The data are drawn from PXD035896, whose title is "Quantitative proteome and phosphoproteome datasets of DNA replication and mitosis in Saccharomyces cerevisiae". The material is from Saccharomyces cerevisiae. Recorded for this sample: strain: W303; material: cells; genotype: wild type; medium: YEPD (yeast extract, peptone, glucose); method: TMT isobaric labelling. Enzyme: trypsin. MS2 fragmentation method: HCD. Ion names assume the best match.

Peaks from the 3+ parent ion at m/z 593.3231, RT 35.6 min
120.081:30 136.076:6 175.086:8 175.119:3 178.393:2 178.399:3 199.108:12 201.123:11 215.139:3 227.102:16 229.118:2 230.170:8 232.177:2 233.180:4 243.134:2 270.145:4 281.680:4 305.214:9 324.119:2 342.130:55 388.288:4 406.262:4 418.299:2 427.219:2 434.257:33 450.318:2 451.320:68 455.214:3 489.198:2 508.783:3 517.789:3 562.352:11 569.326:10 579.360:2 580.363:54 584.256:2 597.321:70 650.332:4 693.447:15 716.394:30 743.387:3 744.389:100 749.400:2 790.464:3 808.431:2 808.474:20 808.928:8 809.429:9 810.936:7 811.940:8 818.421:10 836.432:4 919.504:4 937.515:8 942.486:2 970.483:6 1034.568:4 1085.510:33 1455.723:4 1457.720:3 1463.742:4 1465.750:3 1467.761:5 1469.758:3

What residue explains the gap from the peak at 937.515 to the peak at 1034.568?
Difference 97.053, in line with proline (P) (residue mass 97.053).

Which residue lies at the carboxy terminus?
K, lysine.

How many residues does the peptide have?
It contains 9 residues.

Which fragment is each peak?
451.320 (y1); 580.363 (y2); 693.447 (y3); 808.474 (y4); 937.515 (y5); 1034.568 (y6); 517.789 (y6²⁺); 434.257 (b1); 597.321 (b2); 744.389 (b3); 970.483 (b5); 1085.510 (b6); 562.352 (y2-H2O); 281.680 (y2-H2O²⁺); 790.464 (y4-H2O); 919.504 (y5-H2O); 508.783 (y6-H2O²⁺); 406.262 (a1); 569.326 (a2); 716.394 (a3); 942.486 (a5); 199.108 (internal PE-CO); 201.123 (internal DL-CO); 215.139 (internal LE-CO); 227.102 (internal PE); 229.118 (internal DL); 243.134 (internal LE); 324.119 (internal PED-H2O); 342.130 (internal PED); 455.214 (internal PEDL); 489.198 (internal FPED); 584.256 (internal PEDLE); 120.081 (immonium F); 136.076 (immonium Y); 305.214 (intact tag)

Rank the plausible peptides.
[TMTpro]-EYFPEDLEK[TMTpro]
Estimated confidence: almost certain, 99%

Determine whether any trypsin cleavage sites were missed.
No missed sites.

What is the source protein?
Peptidyl-prolyl cis-trans isomerase CPR6 (CPR6, P53691), residues 251 to 259.

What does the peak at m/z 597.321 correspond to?
m/z 597.321 is identified as b2, representing the first 2 residues (EY), charge 1+.